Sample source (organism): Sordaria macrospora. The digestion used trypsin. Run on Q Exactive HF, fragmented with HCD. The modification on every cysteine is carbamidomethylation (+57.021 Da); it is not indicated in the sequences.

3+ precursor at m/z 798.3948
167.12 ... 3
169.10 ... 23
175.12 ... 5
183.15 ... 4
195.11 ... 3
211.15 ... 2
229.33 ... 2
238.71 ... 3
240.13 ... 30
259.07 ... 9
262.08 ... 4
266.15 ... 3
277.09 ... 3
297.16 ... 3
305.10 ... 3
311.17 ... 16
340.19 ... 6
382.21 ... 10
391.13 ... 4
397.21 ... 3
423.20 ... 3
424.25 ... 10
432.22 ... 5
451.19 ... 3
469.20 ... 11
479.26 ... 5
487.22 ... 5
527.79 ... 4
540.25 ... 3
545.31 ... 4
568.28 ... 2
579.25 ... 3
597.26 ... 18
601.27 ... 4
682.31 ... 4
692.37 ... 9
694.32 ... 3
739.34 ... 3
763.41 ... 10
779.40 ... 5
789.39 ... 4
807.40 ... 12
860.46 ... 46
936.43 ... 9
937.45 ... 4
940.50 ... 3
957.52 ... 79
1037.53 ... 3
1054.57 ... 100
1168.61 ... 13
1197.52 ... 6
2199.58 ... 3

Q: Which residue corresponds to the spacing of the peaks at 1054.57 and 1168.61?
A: The distance between the peaks is 114.04, which fits the residue mass of asparagine (N), 114.04.

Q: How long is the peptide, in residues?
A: Residues: 24.

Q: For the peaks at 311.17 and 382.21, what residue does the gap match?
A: Taking the difference yields 71.04, in agreement with alanine (A), residue mass 71.04.

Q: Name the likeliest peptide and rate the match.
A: AAPAAGGDAGPLEM(ox)NPPPAFIQER - 98%

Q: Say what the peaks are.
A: 175.12 [y1], 432.22 [y3], 545.31 [y4], 692.37 [y5], 763.41 [y6], 860.46 [y7], 957.52 [y8], 479.26 [y8++], 1054.57 [y9], 527.79 [y9++], 1168.61 [y10], 779.40 [y13++], 240.13 [b3], 311.17 [b4], 382.21 [b5], 739.34 [b10], 940.50 [y8-NH3], 167.12 [int PP-CO], 169.10 [int AP], 183.15 [int PL-CO], 195.11 [int PP], 211.15 [int PL], 259.07 [int EM(ox)-H2O], 262.08 [int M(ox)N], 266.15 [int PPA], 277.09 [int EM(ox)], 297.16 [int PAAG], 340.19 [int PLE], 391.13 [int EM(ox)N], 469.20 [int PAAGGD], 487.22 [int PLEM(ox)], 601.27 [int PLEM(ox)N]